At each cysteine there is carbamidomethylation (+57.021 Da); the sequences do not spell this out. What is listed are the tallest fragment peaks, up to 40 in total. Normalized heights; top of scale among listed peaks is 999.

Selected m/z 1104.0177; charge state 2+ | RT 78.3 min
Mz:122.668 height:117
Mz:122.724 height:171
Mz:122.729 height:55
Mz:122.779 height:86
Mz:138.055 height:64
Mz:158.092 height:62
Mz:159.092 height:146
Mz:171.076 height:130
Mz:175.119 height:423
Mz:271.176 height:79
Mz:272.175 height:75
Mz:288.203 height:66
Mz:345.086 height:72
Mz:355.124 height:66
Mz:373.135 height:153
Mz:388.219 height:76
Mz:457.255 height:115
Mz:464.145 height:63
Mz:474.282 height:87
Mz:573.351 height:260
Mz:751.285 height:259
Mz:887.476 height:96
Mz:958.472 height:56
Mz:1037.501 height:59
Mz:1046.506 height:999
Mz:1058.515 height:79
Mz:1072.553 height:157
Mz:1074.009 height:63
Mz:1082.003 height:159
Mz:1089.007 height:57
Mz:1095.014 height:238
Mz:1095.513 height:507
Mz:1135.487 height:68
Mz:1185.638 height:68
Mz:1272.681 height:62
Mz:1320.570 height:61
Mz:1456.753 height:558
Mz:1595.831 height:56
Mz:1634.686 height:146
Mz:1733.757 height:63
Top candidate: DSCTMRPSSLGQGAGEVWLR 0.99
Molecular formula: C91H147N29O31S2
Calculated mass: 2206.0259 Da
Precursor mass error: -2.3 ppm
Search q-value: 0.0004
Protein: Fibroblast growth factor-binding protein 2 (FGFBP2, Q9BYJ0)
Species: Homo sapiens
Measured neutral mass: 2206.021 Da
Matched peaks:
158.092,y1-NH3
159.092,W immonium
175.119,y1
271.176,y2-NH3
288.203,y2
345.086,b3-H2O
457.255,y3-NH3
464.145,b4
474.282,y3
573.351,y4
751.285,b6
887.476,y8
1037.501,y19-H2O^2+
1046.506,y19^2+
1072.553,y10
1095.014,parent-H2O^2+
1095.513,parent-NH3^2+
1135.487,b10
1185.638,y11
1320.570,b12
1456.753,y14
1595.831,y15-NH3
1634.686,b16
1733.757,b17

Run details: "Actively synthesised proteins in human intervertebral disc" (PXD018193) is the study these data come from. Source species: Homo sapiens. Recorded for this sample: material: annulus fibrosus; treatment: ex vivo explant culture with heavy arginine and lysine in hypoxia (1% oxygen); time: 7 days; medium: arginine- and lysine-free alpha-MEM with 10% dialysed FBS, Arg6 and Lys4. The sample was digested using trypsin. Acquisition details: instrument Orbitrap Fusion Lumos, fragmentation HCD.